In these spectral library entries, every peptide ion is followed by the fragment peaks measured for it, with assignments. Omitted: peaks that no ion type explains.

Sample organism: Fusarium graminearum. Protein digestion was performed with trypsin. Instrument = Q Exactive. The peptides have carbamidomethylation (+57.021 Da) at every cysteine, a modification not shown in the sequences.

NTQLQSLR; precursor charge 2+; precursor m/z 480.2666
74.06 ... 23 (imm T)
84.05 ... 32 (imm Q-NH3)
86.10 ... 47 (imm L/I)
87.06 ... 22 (a1)
101.07 ... 53 (imm Q)
158.09 ... 7 (y1-NH3)
175.12 ... 40 (y1)
188.10 ... 37 (a2)
198.09 ... 15 (b2-H2O)
199.07 ... 6 (b2-NH3)
212.10 ... 7 (int(TQ-H2O))
216.10 ... 26 (b2)
230.11 ... 13 (int(TQ))
242.15 ... 7 (int(QL))
288.20 ... 8 (y2)
326.15 ... 11 (b3-H2O)
327.13 ... 8 (b3-NH3)
344.16 ... 8 (b3)
358.21 ... 6 (y3-NH3)
363.72 ... 15 (y6-H2O++)
375.24 ... 45 (y3)
485.29 ... 7 (y4-H2O)
486.27 ... 16 (y4-NH3)
503.30 ... 69 (y4)
616.38 ... 100 (y5)
726.43 ... 5 (y6-H2O)
727.41 ... 24 (y6-NH3)
744.44 ... 63 (y6)
Conf.: near certain

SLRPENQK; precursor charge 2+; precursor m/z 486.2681
70.07 ... 30 (imm P)
84.05 ... 35 (imm E-H2O)
84.08 ... 67 (imm K-NH3)
86.10 ... 10 (imm L/I)
87.06 ... 8 (imm N)
101.07 ... 31 (imm Q)
101.11 ... 5 (imm K)
102.06 ... 14 (imm E)
112.09 ... 7 (imm R-NH3)
129.10 ... 100 (y1-H2O)
130.09 ... 30 (y1-NH3)
147.11 ... 42 (y1)
173.13 ... 66 (a2)
201.12 ... 17 (b2)
227.10 ... 5 (int(PE))
254.16 ... 5 (int(RP))
257.16 ... 9 (y2-H2O)
258.15 ... 33 (y2-NH3)
275.17 ... 5 (y2)
329.23 ... 5 (a3)
341.15 ... 8 (int(PEN))
349.19 ... 16 (b6++)
357.23 ... 45 (b3)
389.22 ... 8 (y3)
477.26 ... 5 (precursor-H2O++)
477.76 ... 41 (precursor-NH3++)
555.33 ... 8 (a5)
583.32 ... 37 (b5)
598.29 ... 7 (y5-NH3)
615.31 ... 14 (y5)
669.37 ... 7 (a6)
697.37 ... 53 (b6)
754.39 ... 7 (y6-NH3)
797.43 ... 17 (a7)
825.42 ... 18 (b7)
Conf.: near certain